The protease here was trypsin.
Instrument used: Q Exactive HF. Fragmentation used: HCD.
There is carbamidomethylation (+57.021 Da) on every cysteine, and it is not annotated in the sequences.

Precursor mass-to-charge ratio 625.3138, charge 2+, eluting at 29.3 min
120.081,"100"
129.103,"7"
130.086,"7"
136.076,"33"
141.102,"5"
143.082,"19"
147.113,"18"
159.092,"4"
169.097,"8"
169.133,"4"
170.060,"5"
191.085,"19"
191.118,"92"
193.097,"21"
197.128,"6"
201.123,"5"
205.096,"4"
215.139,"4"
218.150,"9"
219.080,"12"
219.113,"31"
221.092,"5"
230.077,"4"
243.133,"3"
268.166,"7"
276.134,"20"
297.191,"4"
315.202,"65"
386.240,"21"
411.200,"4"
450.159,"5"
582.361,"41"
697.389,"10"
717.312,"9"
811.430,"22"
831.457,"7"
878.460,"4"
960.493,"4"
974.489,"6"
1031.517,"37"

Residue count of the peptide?
Peptide length = 12 residues.

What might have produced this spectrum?
AFGYNDPVAPAK
ID confidence: 99%

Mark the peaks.
120.081 immonium F
191.118 a2
315.202 y3
582.361 y6
1031.517 y10
136.076 immonium Y
219.113 b2
811.430 y8
193.097 internal-GY-CO
386.240 y4
276.134 b3
147.113 y1
697.389 y7
218.150 y2
169.097 internal-AP
129.103 y1-H2O
268.166 internal-PVA
130.086 y1-NH3
197.128 internal-PV
974.489 y9
221.092 internal-GY
141.102 internal-AP-CO
201.123 y2-NH3
450.159 internal-GYND
230.077 internal-ND
169.133 internal-PV-CO
297.191 y3-H2O
205.096 internal-FG

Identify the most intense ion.
The ion at m/z 120.081 is immonium F, corresponding to the immonium ion of phenylalanine.

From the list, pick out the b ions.
b2 and b3.

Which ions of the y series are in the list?
y1, y2, y3, y4, y6, y7, y8, y9 and y10.